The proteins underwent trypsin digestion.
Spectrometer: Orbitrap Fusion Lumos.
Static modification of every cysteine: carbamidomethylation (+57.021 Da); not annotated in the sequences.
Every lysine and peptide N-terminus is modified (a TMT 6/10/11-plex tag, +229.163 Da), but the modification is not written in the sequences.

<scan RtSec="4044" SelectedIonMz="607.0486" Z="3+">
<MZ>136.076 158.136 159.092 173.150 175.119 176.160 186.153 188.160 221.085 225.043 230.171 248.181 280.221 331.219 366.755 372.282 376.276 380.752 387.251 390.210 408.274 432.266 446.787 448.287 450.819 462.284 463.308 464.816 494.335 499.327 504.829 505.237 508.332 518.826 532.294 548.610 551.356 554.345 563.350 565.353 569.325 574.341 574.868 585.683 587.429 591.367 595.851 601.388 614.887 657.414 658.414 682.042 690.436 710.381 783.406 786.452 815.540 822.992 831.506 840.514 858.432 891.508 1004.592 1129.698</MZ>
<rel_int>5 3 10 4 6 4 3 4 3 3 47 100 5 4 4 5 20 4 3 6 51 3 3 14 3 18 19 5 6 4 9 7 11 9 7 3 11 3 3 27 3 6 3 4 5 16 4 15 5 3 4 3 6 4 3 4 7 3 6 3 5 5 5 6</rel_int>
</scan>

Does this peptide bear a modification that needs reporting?
None to report.

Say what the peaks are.
b3(2+) at 408.27, intact tag at 230.17, b6(2+) at 565.35, y1 at 376.28, y2 at 463.31, y3 at 591.37, b5(2+) at 508.33, b3 at 815.54, y3-NH3 at 574.34, b6 at 1129.70, y4 at 690.44, b4(2+) at 464.82, y6 at 891.51, b7(2+) at 614.89, b1 at 587.43, y7 at 1004.59, b5-H2O(2+) at 499.33

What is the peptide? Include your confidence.
KLDLSNVQSK
Confidence in the match: firm
Close rivals: none close

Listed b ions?
b1, b3, b4, b5, b6 and b7.

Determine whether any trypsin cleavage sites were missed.
missed=1; after K1.